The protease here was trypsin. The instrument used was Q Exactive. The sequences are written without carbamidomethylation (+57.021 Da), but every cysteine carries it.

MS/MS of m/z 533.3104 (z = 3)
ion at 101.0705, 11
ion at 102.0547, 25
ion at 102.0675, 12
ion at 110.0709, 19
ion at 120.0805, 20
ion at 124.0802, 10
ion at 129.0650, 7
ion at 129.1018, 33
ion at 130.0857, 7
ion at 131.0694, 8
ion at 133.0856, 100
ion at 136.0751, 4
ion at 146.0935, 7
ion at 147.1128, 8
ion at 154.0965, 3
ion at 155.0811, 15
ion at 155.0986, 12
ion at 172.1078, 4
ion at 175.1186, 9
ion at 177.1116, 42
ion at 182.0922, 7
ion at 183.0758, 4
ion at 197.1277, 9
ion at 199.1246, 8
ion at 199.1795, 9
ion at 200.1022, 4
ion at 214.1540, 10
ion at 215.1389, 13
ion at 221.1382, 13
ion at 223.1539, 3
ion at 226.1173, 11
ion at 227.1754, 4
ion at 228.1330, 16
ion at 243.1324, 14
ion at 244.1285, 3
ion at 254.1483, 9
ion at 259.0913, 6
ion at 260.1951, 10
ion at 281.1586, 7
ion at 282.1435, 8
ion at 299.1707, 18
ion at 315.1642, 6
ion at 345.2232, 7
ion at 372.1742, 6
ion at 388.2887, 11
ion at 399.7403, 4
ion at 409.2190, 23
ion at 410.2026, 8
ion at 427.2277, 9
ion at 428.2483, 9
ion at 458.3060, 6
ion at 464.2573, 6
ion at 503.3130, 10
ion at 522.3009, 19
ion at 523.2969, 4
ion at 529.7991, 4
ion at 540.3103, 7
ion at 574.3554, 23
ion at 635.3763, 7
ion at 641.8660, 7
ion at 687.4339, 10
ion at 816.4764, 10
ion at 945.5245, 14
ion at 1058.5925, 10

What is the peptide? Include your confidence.
QAVQILEELADKLK
Match confidence: 99%

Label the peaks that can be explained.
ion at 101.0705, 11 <a(1)>
ion at 102.0547, 25 <imm. E>
ion at 102.0675, 12 <?>
ion at 110.0709, 19 <?>
ion at 120.0805, 20 <?>
ion at 124.0802, 10 <?>
ion at 129.0650, 7 <?>
ion at 129.1018, 33 <y(1)-H2O>
ion at 130.0857, 7 <y(1)-NH3>
ion at 131.0694, 8 <?>
ion at 133.0856, 100 <?>
ion at 136.0751, 4 <?>
ion at 146.0935, 7 <?>
ion at 147.1128, 8 <y(1)>
ion at 154.0965, 3 <?>
ion at 155.0811, 15 <?>
ion at 155.0986, 12 <?>
ion at 172.1078, 4 <a(2)>
ion at 175.1186, 9 <?>
ion at 177.1116, 42 <?>
ion at 182.0922, 7 <b(2)-H2O>
ion at 183.0758, 4 <b(2)-NH3>
ion at 197.1277, 9 <?>
ion at 199.1246, 8 <?>
ion at 199.1795, 9 <?>
ion at 200.1022, 4 <b(2)>
ion at 214.1540, 10 <?>
ion at 215.1389, 13 <?>
ion at 221.1382, 13 <?>
ion at 223.1539, 3 <?>
ion at 226.1173, 11 <?>
ion at 227.1754, 4 <?>
ion at 228.1330, 16 <?>
ion at 243.1324, 14 <?>
ion at 244.1285, 3 <?>
ion at 254.1483, 9 <?>
ion at 259.0913, 6 <?>
ion at 260.1951, 10 <y(2)>
ion at 281.1586, 7 <b(3)-H2O>
ion at 282.1435, 8 <b(3)-NH3>
ion at 299.1707, 18 <b(3)>
ion at 315.1642, 6 <int(ADK)>
ion at 345.2232, 7 <?>
ion at 372.1742, 6 <int(LEE)>
ion at 388.2887, 11 <y(3)>
ion at 399.7403, 4 <y(7)-H2O^2+>
ion at 409.2190, 23 <b(4)-H2O>
ion at 410.2026, 8 <b(4)-NH3>
ion at 427.2277, 9 <b(4)>
ion at 428.2483, 9 <int(LADK)>
ion at 458.3060, 6 <?>
ion at 464.2573, 6 <y(8)-H2O^2+>
ion at 503.3130, 10 <y(4)>
ion at 522.3009, 19 <b(5)-H2O>
ion at 523.2969, 4 <b(5)-NH3>
ion at 529.7991, 4 <y(9)^2+>
ion at 540.3103, 7 <b(5)>
ion at 574.3554, 23 <y(5)>
ion at 635.3763, 7 <b(6)-H2O>
ion at 641.8660, 7 <y(11)-NH3^2+>
ion at 687.4339, 10 <y(6)>
ion at 816.4764, 10 <y(7)>
ion at 945.5245, 14 <y(8)>
ion at 1058.5925, 10 <y(9)>

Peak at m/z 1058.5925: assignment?
Ion: y(9). m/z: 1058.5925. Corresponds to the last 9 residues (LEELADKLK), charge 1+.

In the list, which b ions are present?
b2, b3, b4 and b5.